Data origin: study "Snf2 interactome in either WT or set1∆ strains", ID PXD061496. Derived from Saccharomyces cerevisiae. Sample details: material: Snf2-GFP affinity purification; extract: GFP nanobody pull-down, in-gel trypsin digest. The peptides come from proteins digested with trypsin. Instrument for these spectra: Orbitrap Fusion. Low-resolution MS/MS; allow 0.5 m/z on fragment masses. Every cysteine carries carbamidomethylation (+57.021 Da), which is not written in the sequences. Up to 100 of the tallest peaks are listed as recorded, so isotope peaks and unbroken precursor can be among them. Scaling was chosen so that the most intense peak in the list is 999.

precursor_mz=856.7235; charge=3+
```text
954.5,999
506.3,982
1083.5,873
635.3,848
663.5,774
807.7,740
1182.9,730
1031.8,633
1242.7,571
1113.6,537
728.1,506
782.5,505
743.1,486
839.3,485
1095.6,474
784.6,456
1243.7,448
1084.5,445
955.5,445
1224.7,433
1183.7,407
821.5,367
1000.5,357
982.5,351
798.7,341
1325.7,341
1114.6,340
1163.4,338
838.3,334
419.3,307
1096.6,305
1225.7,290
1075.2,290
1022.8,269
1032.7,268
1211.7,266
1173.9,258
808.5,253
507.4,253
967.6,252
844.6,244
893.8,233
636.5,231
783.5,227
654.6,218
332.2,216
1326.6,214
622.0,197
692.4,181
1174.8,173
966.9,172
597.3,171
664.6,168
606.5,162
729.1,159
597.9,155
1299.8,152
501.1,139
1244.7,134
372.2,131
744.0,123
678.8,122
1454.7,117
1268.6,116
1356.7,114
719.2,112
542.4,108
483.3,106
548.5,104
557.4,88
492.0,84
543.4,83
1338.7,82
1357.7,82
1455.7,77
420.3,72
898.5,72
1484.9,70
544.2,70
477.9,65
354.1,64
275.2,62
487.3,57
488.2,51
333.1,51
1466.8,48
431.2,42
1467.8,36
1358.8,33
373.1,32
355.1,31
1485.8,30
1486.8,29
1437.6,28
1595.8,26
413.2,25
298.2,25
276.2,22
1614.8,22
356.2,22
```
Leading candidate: unknown
Precursor neutral mass: 2567.149 Da